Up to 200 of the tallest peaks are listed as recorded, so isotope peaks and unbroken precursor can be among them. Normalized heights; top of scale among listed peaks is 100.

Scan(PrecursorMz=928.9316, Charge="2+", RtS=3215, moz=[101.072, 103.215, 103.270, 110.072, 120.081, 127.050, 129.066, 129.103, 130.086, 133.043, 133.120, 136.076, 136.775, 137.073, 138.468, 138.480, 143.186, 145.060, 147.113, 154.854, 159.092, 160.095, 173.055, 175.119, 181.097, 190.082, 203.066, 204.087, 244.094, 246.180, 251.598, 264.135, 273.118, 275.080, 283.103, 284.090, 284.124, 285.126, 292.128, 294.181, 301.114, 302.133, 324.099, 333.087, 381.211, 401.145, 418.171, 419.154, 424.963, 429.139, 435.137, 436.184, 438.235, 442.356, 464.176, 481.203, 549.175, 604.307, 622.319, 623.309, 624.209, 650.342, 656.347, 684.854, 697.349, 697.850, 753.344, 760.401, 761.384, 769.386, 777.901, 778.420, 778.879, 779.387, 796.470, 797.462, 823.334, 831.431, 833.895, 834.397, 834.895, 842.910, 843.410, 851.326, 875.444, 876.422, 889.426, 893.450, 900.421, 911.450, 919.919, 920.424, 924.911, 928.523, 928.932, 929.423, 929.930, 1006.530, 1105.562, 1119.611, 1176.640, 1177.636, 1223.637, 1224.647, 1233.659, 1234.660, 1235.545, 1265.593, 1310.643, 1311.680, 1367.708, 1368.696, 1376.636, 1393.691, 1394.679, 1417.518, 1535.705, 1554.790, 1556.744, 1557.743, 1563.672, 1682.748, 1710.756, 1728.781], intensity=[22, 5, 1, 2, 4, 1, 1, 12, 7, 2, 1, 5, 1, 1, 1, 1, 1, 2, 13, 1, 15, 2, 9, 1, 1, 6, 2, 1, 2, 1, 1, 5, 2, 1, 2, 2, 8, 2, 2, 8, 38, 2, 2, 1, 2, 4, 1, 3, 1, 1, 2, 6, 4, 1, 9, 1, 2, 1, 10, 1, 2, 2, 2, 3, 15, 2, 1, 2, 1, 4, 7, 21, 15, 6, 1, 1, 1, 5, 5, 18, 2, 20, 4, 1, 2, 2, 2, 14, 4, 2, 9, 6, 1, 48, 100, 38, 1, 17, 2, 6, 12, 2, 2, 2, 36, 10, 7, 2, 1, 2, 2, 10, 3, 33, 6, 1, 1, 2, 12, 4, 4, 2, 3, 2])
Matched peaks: 147.113 y1 | 294.181 y2 | 381.211 y3 | 438.235 y4 | 622.319 y6 | 778.420 y7 | 893.450 y8 | 1006.530 y9 | 1119.611 y10 | 1176.640 y11 | 1233.659 y12 | 1393.691 y13 | 697.349 y13 2+ | 1556.744 y14 | 778.879 y14 2+ | 842.910 y15 2+ | 900.421 y16 2+ | 173.055 b2 | 301.114 b3 | 464.176 b4 | 624.209 b5 | 1235.545 b11 | 1563.672 b15 | 1710.756 b16 | 129.103 y1-H2O | 130.086 y1-NH3 | 604.307 y6-H2O | 875.444 y8-H2O | 876.422 y8-NH3 | 833.895 y15-H2O 2+ | 834.397 y15-NH3 2+ | 283.103 b3-H2O | 284.090 b3-NH3 | 145.060 a2 | 273.118 a3 | 436.184 a4 | 1682.748 a16 | 919.919 precursor-H2O 2+ | 928.932 precursor 2+ | 244.094 internal-DQ | 264.135 internal-QY-CO | 275.080 internal-C[Carbamidomethyl]GG | 292.128 internal-QY | 324.099 internal-YC[Carbamidomethyl] | 101.072 Imm-Q | 120.081 Imm-F | 133.043 Imm-C(cam) | 136.076 Imm-Y | 697.850 y13 2+ iso1 | 779.387 y14 2+ iso1 | 834.895 y15-NH3 2+ iso1 | 843.410 y15 2+ iso1 | 920.424 precursor-H2O 2+ iso1 | 1177.636 y11 iso1 | 1234.660 y12 iso1 | 1557.743 y14 iso1
ID: GDQYC[Carbamidomethyl]GGLLDRPSGSFK
Match probability: 0.99
Next best: none found
Monoisotopic mass: 1855.8523 Da | Precursor mass error: -2.0 ppm | Organism: Homo sapiens | Precursor neutral mass: 1855.849 Da | Residues whose order the peaks leave open: P12-S13

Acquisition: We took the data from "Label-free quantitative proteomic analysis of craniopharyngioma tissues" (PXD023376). Organism(s): Homo sapiens. Conditions of this sample: material: tumor tissue; clinical group: adamantinomatous craniopharyngioma. Proteolysis was carried out with trypsin. Acquisition details: instrument Q Exactive Plus, fragmentation HCD.